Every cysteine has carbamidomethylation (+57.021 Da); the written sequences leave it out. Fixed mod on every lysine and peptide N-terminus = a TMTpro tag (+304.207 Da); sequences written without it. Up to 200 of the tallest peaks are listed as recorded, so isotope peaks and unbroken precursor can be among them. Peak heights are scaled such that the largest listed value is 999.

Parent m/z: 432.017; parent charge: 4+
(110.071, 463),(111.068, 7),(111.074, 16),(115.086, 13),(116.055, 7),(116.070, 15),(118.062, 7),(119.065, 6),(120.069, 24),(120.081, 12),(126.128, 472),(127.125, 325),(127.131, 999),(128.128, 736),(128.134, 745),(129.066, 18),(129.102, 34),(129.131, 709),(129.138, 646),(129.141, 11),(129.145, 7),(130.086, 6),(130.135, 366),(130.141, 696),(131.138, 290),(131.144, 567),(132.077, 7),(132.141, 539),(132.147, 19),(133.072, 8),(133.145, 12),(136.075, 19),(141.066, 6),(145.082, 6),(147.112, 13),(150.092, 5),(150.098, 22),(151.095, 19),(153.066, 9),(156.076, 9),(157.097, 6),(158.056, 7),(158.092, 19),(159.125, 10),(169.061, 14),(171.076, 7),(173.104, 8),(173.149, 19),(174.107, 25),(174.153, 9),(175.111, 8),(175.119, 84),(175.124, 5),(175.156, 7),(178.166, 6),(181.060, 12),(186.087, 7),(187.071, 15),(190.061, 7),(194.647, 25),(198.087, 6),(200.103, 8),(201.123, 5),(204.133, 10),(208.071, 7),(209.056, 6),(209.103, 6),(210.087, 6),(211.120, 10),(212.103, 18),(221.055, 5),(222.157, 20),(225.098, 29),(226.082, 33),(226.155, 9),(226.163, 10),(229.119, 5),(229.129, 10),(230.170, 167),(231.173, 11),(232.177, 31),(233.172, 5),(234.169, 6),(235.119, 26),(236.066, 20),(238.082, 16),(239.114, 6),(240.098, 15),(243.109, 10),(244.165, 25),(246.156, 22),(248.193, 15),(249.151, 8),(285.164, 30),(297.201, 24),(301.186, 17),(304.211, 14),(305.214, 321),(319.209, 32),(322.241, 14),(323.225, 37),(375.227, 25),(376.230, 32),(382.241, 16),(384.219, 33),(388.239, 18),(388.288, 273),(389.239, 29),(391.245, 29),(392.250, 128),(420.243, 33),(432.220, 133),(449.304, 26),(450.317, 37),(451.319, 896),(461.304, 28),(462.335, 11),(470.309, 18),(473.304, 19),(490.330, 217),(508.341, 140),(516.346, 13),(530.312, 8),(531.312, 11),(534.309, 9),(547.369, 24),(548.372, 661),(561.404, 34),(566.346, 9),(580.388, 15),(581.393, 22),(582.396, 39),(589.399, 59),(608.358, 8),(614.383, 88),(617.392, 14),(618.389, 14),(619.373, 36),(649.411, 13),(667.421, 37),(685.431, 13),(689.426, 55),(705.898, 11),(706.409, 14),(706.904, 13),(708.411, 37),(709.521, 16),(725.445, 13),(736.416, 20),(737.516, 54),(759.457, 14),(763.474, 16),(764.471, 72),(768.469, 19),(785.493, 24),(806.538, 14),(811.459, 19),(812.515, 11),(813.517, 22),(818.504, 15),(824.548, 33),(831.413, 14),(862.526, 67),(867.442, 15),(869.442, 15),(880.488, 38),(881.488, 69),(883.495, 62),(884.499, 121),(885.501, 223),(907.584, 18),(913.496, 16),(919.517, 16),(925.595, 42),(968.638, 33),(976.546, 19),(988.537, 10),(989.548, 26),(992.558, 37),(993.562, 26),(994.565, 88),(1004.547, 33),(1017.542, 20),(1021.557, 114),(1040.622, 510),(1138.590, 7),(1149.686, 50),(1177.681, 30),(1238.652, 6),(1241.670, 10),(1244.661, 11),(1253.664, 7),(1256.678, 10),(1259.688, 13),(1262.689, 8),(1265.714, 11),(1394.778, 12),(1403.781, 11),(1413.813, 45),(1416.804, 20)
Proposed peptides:
1. KSTDHPK, 99%
Mods: only the fixed ones | Calculated monoisotopic mass: 1724.0403 Da | Cleavages seen: 6 of 6 | Measured neutral mass: 1724.039 Da | Order taken from the database: none
Peak identities: 451.32 [y1]; 226.16 [y1++]; 548.37 [y2]; 685.43 [y3]; 988.54 [y6]; 737.52 [b1]; 824.55 [b2]; 925.60 [b3]; 1040.62 [b4]; 1177.68 [b5]; 667.42 [y3-H2O]; 883.50 [y5-H2O]; 806.54 [b2-H2O]; 907.58 [b3-H2O]; 709.52 [a1]; 1149.69 [a5]; 235.12 [internal HP]; 110.07 [Imm-H]; 305.21 [tag ion]; 126.13 [tag reporter]; 127.13 [tag reporter]; 127.13 [tag reporter]; 128.13 [tag reporter]; 128.13 [tag reporter]; 129.13 [tag reporter]; 129.14 [tag reporter]; 129.14 [tag reporter]; 129.15 [tag reporter]; 130.14 [tag reporter]; 130.14 [tag reporter]; 131.14 [tag reporter]; 131.14 [tag reporter]; 132.14 [tag reporter]; 132.15 [tag reporter]; 133.15 [tag reporter]; 111.07 [Imm-H isotope]

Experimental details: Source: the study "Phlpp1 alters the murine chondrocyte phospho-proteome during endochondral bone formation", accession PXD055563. Origin (species): Mus musculus. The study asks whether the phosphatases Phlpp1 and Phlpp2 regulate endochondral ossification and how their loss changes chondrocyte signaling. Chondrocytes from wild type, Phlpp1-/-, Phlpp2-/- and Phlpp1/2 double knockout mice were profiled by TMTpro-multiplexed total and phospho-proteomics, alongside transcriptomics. Sample details: material: chondrocytes; extract: total protein (unenriched); fraction: 01. Digest: trypsin. Instrument for these spectra: Orbitrap Fusion Lumos.